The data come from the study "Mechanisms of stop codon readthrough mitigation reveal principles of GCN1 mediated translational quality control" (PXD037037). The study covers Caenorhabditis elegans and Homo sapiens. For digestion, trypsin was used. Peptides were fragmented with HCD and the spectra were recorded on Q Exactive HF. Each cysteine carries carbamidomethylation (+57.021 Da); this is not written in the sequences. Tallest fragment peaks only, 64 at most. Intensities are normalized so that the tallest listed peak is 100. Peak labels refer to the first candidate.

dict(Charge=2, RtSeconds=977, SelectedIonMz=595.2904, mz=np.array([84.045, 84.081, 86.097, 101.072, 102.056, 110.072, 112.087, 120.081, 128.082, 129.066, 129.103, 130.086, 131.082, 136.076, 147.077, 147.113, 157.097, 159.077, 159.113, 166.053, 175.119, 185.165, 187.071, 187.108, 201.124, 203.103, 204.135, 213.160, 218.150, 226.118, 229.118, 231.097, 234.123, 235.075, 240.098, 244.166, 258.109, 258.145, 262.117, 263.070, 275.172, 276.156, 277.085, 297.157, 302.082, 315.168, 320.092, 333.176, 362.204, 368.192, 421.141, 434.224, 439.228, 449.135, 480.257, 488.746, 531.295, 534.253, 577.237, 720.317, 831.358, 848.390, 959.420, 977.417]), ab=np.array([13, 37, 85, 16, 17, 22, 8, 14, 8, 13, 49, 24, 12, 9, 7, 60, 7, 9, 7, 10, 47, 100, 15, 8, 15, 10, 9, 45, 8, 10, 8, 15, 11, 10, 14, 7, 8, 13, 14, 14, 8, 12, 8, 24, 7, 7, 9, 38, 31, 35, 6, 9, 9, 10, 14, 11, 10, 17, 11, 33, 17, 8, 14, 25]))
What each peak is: 84.045 = imm. E-H2O; 84.081 = imm. K-NH3; 86.097 = imm. L/I; 101.072 = imm. Q; 102.056 = imm. E; 129.066 = int. GA; 129.103 = y1-H2O; 130.086 = y1-NH3; 147.113 = y1; 159.077 = int. GE-CO; 185.165 = a2; 187.071 = int. GE; 201.124 = y2-NH3; 213.160 = b2; 218.150 = y2; 229.118 = int. VE; 240.098 = int. EQ-H2O; 258.109 = int. EQ; 258.145 = y3-NH3; 275.172 = y3; 362.204 = y4; 534.253 = y6; 720.317 = y8; 977.417 = y10
Proposed peptides:
- IVEQGEGDSGAK	very strong, 99%
Modified residues: none
Elemental formula: C48H80N14O21
Calculated mass: 1188.5622 Da
Share of listed intensity explained: 56%
Bond coverage: 7 of 11
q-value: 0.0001
From protein: DNA-directed RNA polymerase I subunit RPA2 homolog (rpoa-2, Q27493)
Protein's organism: Caenorhabditis elegans
Observed mass: 1188.566 Da
Order taken from the database: I1-V2, E3-Q4, G5-E6, G7-D8